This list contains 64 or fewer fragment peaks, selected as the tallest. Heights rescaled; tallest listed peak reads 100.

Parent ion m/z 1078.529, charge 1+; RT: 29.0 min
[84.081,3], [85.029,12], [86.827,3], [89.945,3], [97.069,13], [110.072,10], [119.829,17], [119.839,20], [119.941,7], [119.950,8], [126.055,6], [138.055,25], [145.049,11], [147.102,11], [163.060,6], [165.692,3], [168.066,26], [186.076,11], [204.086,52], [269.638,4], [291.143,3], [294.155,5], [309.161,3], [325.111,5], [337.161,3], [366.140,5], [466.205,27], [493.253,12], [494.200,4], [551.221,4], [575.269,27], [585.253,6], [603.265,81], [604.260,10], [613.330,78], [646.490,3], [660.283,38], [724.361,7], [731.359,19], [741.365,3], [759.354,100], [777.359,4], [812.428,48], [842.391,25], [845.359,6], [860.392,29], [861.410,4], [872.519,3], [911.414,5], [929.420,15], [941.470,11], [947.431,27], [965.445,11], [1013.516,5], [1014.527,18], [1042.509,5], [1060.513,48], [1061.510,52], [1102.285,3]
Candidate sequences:
  HEAQHGVTSL	99%
Formula: C45H71N15O16
Share of listed intensity explained: 62%
Backbone bonds with an ion: 7 of 9
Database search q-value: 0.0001
Source protein: POZ-, AT hook-, and zinc finger-containing protein 1 (PATZ1, Q9HBE1)
Residues: 310-319
Organism: Homo sapiens
Observed mass: 1077.522 Da
Identified fragments:
613.330: y_6
812.428: y_8
941.470: y_9
466.205: b_4
603.265: b_5
660.283: b_6
759.354: b_7
947.431: b_9
724.361: y_7-NH3
585.253: b_5-H2O
842.391: b_8-H2O
929.420: b_9-H2O
575.269: a_5
731.359: a_7
1060.513: precursor-H2O
1061.510: precursor-NH3
294.155: internal HGV
337.161: internal AQH
110.072: immonium H

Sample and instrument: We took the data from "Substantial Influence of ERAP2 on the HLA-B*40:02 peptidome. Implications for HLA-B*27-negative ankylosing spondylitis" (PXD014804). Sample origin: Homo sapiens. The experiment did not involve protease digestion of the sample. Data were collected with HCD fragmentation on Q Exactive.